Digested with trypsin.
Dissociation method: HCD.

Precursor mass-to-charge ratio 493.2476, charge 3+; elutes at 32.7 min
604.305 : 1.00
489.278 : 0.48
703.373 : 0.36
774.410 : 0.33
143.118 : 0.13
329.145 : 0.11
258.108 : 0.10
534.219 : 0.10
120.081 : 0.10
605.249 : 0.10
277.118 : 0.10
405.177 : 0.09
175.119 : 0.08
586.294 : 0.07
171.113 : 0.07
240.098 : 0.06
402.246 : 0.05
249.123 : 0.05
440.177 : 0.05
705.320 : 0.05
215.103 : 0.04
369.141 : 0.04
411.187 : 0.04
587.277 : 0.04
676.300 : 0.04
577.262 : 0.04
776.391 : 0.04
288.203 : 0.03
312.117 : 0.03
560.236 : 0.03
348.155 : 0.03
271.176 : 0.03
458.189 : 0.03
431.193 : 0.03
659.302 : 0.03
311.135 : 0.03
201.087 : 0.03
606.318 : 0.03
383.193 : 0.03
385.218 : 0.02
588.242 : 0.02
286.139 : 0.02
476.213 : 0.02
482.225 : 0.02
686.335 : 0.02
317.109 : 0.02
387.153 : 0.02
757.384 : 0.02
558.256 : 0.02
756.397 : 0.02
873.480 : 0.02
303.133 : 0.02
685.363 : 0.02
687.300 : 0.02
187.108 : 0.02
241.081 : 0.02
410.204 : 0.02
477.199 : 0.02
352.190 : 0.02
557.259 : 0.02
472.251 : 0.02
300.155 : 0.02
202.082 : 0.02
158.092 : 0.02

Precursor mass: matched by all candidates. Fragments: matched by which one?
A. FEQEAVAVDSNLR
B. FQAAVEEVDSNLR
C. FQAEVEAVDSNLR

FEQEAVAVDSNLR, labeled A. Matched b and y ion counts: 12 for A, 7 for B and 9 for C.

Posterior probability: 0.99
Assignments:
| m/z | ion |
|---|---|
| 120.08 | F immonium |
| 143.12 | AV-CO internal |
| 158.09 | y1-NH3 |
| 171.11 | AV internal |
| 175.12 | y1 |
| 187.11 | VD-CO internal |
| 201.09 | EA internal |
| 202.08 | SN internal |
| 215.10 | VD internal |
| 240.10 | EQ-H2O internal |
| 249.12 | a2 |
| 258.11 | EQ internal |
| 271.18 | y2-NH3 |
| 277.12 | b2 |
| 286.14 | AVD internal |
| 288.20 | y2 |
| 300.16 | EAV internal |
| 311.14 | QEA-H2O internal |
| 317.11 | DSN internal |
| 329.15 | QEA internal |
| 352.19 | y6^2 |
| 369.14 | EQE-H2O internal |
| 385.22 | y3-NH3 |
| 387.15 | EQE internal |
| 402.25 | y3 |
| 405.18 | b3 |
| 458.19 | EQEA internal |
| 472.25 | y4-NH3 |
| 489.28 | y4 |
| 534.22 | b4 |
| 586.29 | y5-H2O |
| 587.28 | y5-NH3 |
| 604.31 | y5 |
| 685.36 | y6-H2O |
| 687.30 | b6-NH3 |
| 703.37 | y6 |
| 756.40 | y7-H2O |
| 757.38 | y7-NH3 |
| 774.41 | y7 |
| 873.48 | y8 |